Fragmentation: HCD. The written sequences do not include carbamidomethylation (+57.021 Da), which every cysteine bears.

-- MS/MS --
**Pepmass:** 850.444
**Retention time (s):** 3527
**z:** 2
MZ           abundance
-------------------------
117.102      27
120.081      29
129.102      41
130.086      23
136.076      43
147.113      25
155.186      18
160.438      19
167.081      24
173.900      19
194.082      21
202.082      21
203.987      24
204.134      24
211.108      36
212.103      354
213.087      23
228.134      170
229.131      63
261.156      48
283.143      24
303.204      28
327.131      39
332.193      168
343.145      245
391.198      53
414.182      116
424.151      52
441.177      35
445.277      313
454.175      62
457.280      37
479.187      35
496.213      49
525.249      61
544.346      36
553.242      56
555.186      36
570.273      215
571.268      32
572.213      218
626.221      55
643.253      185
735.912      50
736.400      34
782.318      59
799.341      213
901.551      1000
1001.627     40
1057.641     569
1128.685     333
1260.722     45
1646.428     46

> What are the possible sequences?
NDPNMAGVPFLVLANK
Estimated confidence: 0.99

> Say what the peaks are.
  147.113 y1
  261.156 y2
  332.193 y3
  445.277 y4
  544.346 y5
  901.551 y8
  1057.641 y10
  1128.685 y11
  735.912 y14²⁺
  327.131 b3
  441.177 b4
  572.213 b5
  643.253 b6
  799.341 b8
  129.102 y1-H2O
  130.086 y1-NH3
  424.151 b4-NH3
  555.186 b5-NH3
  626.221 b6-NH3
  782.318 b8-NH3
  202.082 a2
  212.103 int(PN)
  213.087 int(DP)
  228.134 int(AGV)
  343.145 int(PNM)
  414.182 int(PNMA)
  457.280 int(VPFL)
  570.273 int(PNMAGV)
  120.081 Imm-F

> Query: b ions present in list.
b3, b4, b5, b6 and b8.

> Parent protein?
ADP-ribosylation factor-like protein 11 (ARL11, Q969Q4), residues 108 to 123.

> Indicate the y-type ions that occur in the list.
y1, y2, y3, y4, y5, y8, y10, y11 and y14.

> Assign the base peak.
Ion y8 is the peak at m/z 901.551: the last 8 residues (PFLVLANK), charge 1+.